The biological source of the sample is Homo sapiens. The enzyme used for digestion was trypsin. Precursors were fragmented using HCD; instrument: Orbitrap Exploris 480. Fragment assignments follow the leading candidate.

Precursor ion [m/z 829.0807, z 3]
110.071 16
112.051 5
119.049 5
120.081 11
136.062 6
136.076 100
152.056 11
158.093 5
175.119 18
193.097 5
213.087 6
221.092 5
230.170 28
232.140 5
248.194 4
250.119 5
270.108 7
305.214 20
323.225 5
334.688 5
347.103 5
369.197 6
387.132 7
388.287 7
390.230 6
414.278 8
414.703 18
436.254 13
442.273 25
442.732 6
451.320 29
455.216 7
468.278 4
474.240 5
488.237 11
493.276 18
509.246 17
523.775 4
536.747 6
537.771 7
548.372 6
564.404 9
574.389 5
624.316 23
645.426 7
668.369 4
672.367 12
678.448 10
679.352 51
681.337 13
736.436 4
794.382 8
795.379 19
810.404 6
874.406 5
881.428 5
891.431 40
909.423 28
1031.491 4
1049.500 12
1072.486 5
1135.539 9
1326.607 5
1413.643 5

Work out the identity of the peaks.
| m/z | ion |
|---|---|
| 451.320 | y(1) +K[+304.2071] |
| 564.404 | y(2) +L |
| 678.448 | y(3) +N |
| 442.273 | b(1) +[+304.2071]-H |
| 668.369 | b(3) +PE |
| 334.688 | b(3)²⁺ |
| 414.703 | b(4)²⁺ +C[+57.0215] |
| 488.237 | b(5)²⁺ +F |
| 537.771 | b(6)²⁺ +V |
| 414.278 | a(1) |
| 347.103 | C[+57.0215]AD internal |
| 387.132 | PEC[+57.0215] internal |
| 110.071 | immonium H |
| 120.081 | immonium F |
| 305.214 | cleaved tag |

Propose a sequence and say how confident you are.
[+304.2071]-HPEC[+57.0215]FVC[+57.0215]ADC[+57.0215]NLNLK[+304.2071]
Reliability: almost certain
Probable co-eluting peptide: [+304.2071]-MGMGNNYSGGYGTPDGLGGYGR (3+), giving y(1) 175.119, y(2) 232.140, b(2) 493.276, y(5) 509.246, b(3) 624.316, y(7) 679.352, b(4) 681.337, y(8) 794.382, b(5) 795.379, y(9) 891.431, b(6) 909.423, y(11) 1049.500, b(7) 1072.486, y(14) 1326.607, y(15) 1413.643